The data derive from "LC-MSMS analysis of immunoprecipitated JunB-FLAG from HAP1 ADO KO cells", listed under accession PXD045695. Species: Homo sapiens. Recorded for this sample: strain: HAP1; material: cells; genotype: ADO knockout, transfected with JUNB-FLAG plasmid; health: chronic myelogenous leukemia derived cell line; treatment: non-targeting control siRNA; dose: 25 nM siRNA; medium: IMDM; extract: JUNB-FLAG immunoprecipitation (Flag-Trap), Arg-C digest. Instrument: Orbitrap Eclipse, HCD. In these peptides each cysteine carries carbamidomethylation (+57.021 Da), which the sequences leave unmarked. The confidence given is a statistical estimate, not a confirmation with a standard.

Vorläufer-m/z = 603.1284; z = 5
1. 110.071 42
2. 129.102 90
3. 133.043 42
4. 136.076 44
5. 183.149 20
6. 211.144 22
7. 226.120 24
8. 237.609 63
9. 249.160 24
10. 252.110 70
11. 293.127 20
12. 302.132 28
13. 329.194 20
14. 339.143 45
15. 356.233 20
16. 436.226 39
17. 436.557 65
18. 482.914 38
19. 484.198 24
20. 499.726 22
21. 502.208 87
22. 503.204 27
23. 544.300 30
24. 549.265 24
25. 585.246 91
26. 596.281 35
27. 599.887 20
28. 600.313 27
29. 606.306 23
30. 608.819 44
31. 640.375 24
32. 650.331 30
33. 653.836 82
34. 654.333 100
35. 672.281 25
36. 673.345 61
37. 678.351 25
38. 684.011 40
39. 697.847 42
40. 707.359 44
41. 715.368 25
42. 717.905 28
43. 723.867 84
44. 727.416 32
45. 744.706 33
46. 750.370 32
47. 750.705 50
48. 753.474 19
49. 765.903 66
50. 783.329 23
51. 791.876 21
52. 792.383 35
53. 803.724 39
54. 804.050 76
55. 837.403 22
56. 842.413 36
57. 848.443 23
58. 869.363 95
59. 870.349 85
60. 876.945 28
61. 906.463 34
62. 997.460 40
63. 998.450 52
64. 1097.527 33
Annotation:
b(2)-17 226.120
y(3) 329.194
b(3) 356.233
y(13)(3+) 482.914
y(10)(2+) 544.300
y(11)-17(2+) 600.313
y(11)(2+) 608.819
b(6) 640.375
y(12)(2+) 673.345
y(13)-17(2+) 715.368
b(13)-18(2+) 717.905
y(13)(2+) 723.867
b(7) 753.474
y(23)(3+) 848.443
Best hit: NKIINGIVQKQDTITEESEKQGTKPGR 0.90
Modifications: none
Theoretical neutral mass: 3010.6047 Da
Intensity explained: 18%
Bonds covered: 9 of 26